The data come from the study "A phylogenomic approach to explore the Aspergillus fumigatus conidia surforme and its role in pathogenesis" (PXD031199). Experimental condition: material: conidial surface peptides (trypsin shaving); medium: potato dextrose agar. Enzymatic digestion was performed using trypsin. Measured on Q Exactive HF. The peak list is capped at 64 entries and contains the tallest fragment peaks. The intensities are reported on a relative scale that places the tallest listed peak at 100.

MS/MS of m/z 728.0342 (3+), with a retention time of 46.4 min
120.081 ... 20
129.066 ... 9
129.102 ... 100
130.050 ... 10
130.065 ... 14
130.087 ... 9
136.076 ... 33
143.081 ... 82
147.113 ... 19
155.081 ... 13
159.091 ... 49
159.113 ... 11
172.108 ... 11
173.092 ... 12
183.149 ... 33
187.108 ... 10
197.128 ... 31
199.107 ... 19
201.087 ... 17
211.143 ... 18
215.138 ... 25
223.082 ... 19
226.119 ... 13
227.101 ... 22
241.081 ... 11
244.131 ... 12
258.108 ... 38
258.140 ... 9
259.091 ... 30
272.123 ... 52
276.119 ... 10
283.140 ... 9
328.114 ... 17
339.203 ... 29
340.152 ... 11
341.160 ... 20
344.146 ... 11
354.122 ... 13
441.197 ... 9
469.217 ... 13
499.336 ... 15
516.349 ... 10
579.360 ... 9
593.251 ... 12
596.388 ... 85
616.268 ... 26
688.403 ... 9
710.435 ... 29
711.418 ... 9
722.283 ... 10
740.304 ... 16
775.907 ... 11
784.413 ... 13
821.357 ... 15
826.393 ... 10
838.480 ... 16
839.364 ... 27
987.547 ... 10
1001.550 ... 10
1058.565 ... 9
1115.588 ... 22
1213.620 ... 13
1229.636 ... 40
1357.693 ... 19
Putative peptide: AAEIDDPLQNGGYQNPPRVK - very strong
Molecular formula: C94H148N28O32; Monoisotopic mass: 2181.0814 Da; Error: -0.3 ppm; Bond coverage: 13 of 19; Measured neutral mass: 2181.081 Da; Order not shown by the fragments: I4-D6, P7-L8, P17-V19
Peak assignments: y1 = 147.113; y4 = 499.336; y5 = 596.388; y6 = 710.435; y7 = 838.480; y8 = 1001.550; y9 = 1058.565; y10 = 1115.588; y11 = 1229.636; y12 = 1357.693; y14++ = 784.413; b2 = 143.081; b3 = 272.123; y1-H2O = 129.102; y1-NH3 = 130.087; y5-NH3 = 579.360; y14-NH3++ = 775.907; a3 = 244.131; internal DDP = 328.114; internal PLQ = 339.203; internal IDD = 344.146; internal IDDP = 441.197; imm. Y = 136.076